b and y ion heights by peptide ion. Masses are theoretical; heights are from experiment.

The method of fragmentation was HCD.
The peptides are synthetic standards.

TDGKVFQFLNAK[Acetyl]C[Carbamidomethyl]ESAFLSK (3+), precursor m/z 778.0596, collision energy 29
(147.113,1000) "y1" / (217.082,900) "b2" / (234.145,3701) "y2" / (274.103,100) "b3" / (347.229,2199) "y3" / (388.701,700) "b7²⁺" / (402.198,800) "b4" / (462.235,1200) "b8²⁺" / (471.223,1000) "y8²⁺" / (494.297,2099) "y4" /
(501.267,1500) "b5" / (518.777,100) "b9²⁺" / (556.276,1800) "y9²⁺" / (565.334,1100) "y5" / (575.798,400) "b10²⁺" / (591.795,500) "y10²⁺" / (611.317,700) "b11²⁺" / (648.335,1400) "b6" / (648.816,500) "y11²⁺" / (652.366,2500) "y6" /
(696.370,100) "b12²⁺" / (705.358,300) "y12²⁺" / (776.394,3100) "b7" / (781.409,2800) "y7" / (923.462,4299) "b8" / (941.440,9999) "y8" / (1036.546,1600) "b9" / (1058.548,200) "y18²⁺" / (1093.533,200) "b19²⁺" / (1111.545,3701) "y9" /
(1150.589,700) "b10" / (1182.582,2099) "y10" / (1221.626,1899) "b11" / (1296.625,3100) "y11" / (1409.709,400) "y12"

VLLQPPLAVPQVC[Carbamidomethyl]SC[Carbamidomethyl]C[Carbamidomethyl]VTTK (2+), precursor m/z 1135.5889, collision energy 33
(147.113,400) "y1" / (213.160,4399) "b2" / (248.160,400) "y2" / (326.244,1500) "b3" / (349.208,900) "y3" / (448.277,200) "y4" / (454.302,500) "b4" / (551.355,100) "b5" / (608.307,500) "y5" / (670.294,400) "y11²⁺" /
(719.828,100) "y12²⁺" / (768.338,200) "y6" / (832.529,500) "b8" / (855.370,500) "y7" / (860.415,500) "y15²⁺" / (908.941,9501) "y16²⁺" / (931.598,500) "b9" / (1015.401,1400) "y8" / (1114.469,600) "y9" / (1339.580,9999) "y11" /
(1438.649,1100) "y12" / (1509.686,600) "y13" / (1719.823,400) "y15" / (1816.875,800) "y16"

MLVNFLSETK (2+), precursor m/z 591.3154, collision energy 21
(147.113,400) "y1" / (245.132,9198) "b2" / (248.160,900) "y2" / (344.200,2400) "b3" / (377.203,500) "y3" / (458.243,600) "b4" / (464.235,2099) "y4" / (469.253,1500) "y8²⁺" / (525.795,700) "y9²⁺" / (577.319,2099) "y5" /
(605.312,700) "b5" / (718.396,600) "b6" / (724.388,1600) "y6" / (838.430,5800) "y7" / (934.470,200) "b8" / (937.499,9999) "y8" / (1035.518,100) "b9" / (1050.583,1500) "y9"

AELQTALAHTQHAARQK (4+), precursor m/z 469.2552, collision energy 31
(147.113,400) "y1" / (201.087,5097) "b2" / (287.177,400) "y5²⁺" / (314.171,400) "b3" / (355.706,400) "y6²⁺" / (383.207,200) "y10³⁺" / (420.902,600) "y11³⁺" / (444.581,800) "y12³⁺" / (470.260,1200) "y8²⁺" / (478.264,1200) "y13³⁺" /
(502.310,1100) "y4" / (520.950,100) "y14³⁺" / (538.789,2600) "y9²⁺" / (573.347,1500) "y5" / (574.308,4599) "y10²⁺" / (630.850,3798) "y11²⁺" / (666.368,3798) "y12²⁺" / (710.406,1300) "y6" / (716.892,9999) "y13²⁺" / (722.371,200) "b14²⁺" /
(780.921,1100) "y14²⁺" / (838.464,900) "y7" / (939.512,1300) "y8" / (1076.571,500) "y9" / (1147.608,200) "y10"

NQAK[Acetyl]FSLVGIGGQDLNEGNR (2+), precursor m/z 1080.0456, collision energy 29
(175.119,500) "y1" / (243.109,3601) "b2" / (289.162,200) "y2" / (314.146,2700) "b3" / (346.183,1700) "y3" / (475.226,600) "y4" / (484.251,3300) "b4" / (589.269,900) "y5" / (615.297,200) "y12²⁺" / (631.320,1200) "b5" /
(702.353,2400) "y6" / (718.352,700) "b6" / (817.380,900) "y7" / (831.436,600) "b7" / (930.504,700) "b8" / (945.438,400) "y8" / (987.526,400) "b9" / (1002.460,1600) "y9" / (1059.481,8100) "y10" / (1100.610,300) "b10" /
(1172.565,1500) "y11" / (1229.587,9999) "y12" / (1328.655,3798) "y13" / (1441.739,1100) "y14" / (1528.771,2199) "y15" / (1675.840,1700) "y16" / (1845.945,300) "y17" / (1916.982,200) "y18"

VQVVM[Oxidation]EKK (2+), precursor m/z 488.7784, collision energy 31
(147.113,1600) "y1" / (228.134,7797) "b2" / (275.208,1700) "y2" / (325.681,100) "y5²⁺" / (327.203,1200) "b3" / (375.215,200) "y6²⁺" / (404.250,600) "y3" / (426.271,100) "b4" / (439.244,1500) "y7²⁺" / (551.286,1400) "y4" /
(573.307,200) "b5" / (650.354,3601) "y5" / (702.349,200) "b6" / (749.423,9999) "y6" / (877.481,1100) "y7"

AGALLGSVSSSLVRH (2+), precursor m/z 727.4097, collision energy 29
(129.066,200) "b2" / (156.077,1500) "y1" / (200.103,3000) "b3" / (312.178,1100) "y2" / (313.187,5297) "b4" / (411.246,500) "y3" / (426.271,1899) "b5" / (483.293,500) "b6" / (486.267,100) "y9²⁺" / (514.778,700) "y10²⁺" /
(524.330,400) "y4" / (570.325,300) "b7" / (571.320,1999) "y11²⁺" / (611.362,700) "y5" / (627.862,1100) "y12²⁺" / (649.875,100) "b14²⁺" / (663.380,400) "y13²⁺" / (669.393,200) "b8" / (691.891,200) "y14²⁺" / (698.394,1300) "y6" /
(785.426,4499) "y7" / (884.495,1800) "y8" / (971.527,2199) "y9" / (1028.548,9999) "y10" / (1141.632,3300) "y11" / (1142.642,1100) "b13" / (1254.716,100) "y12" / (1298.743,600) "b14"